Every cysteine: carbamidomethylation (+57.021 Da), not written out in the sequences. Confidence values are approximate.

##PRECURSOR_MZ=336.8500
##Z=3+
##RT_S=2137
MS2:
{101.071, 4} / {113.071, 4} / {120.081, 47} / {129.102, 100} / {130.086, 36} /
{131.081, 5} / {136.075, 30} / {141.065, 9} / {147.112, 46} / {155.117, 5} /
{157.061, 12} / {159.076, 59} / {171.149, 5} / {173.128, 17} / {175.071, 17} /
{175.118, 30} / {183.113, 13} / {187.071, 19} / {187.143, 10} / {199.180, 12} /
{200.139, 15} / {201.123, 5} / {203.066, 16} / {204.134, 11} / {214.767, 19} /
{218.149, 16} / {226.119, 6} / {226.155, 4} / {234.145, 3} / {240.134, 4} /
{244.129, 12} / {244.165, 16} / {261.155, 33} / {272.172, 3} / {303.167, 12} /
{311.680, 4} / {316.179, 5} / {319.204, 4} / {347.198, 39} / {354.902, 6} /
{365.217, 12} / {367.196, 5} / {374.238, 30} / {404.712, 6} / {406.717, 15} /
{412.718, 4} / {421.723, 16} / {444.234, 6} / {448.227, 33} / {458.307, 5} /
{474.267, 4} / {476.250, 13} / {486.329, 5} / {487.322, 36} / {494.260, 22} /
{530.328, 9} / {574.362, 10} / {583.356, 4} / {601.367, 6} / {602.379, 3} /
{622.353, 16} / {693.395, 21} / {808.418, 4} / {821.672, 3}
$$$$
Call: LSDAKEFAK - 0.99
Modifications: none | Elemental formula: C45H73N11O15 | Precursor error: -0.6 ppm | Intensity explained: 48% | Backbone bonds with an ion: 8 of 8 | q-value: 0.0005 | Protein: Otoancorin (Otoa, A0A2B4SUC9) | Species: Stylophora pistillata
Labelled peaks:
m/z 147.112: y1
m/z 218.149: y2
m/z 365.217: y3
m/z 183.113: y3^2
m/z 494.260: y4
m/z 622.353: y5
m/z 311.680: y5^2
m/z 693.395: y6
m/z 347.198: y6^2
m/z 808.418: y7
m/z 404.712: y7^2
m/z 448.227: y8^2
m/z 201.123: b2
m/z 129.102: y1-18
m/z 130.086: y1-17
m/z 200.139: y2-18
m/z 476.250: y4-18
m/z 303.167: y5-17^2
m/z 173.128: a2
m/z 120.081: F immonium

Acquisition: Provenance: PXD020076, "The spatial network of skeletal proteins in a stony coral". Taxonomy: Stylophora pistillata. The study maps spatial protein–protein interactions among the organic matrix proteins embedded in the skeleton of the stony coral Stylophora pistillata. Cleaned, powdered skeleton was chemically cross-linked with BS3, then decalcified in EDTA, giving EDTA-soluble and EDTA-insoluble protein fractions. Cross-linked peptides were identified by tandem mass spectrometry to build interaction networks. Conditions of this sample: material: skeleton (cleaned skeletal powder); treatment: BS3 cross-linking; extract: EDTA-soluble skeletal organic matrix. enzyme=trypsin. Tandem mass spectra were obtained on Q Exactive HF.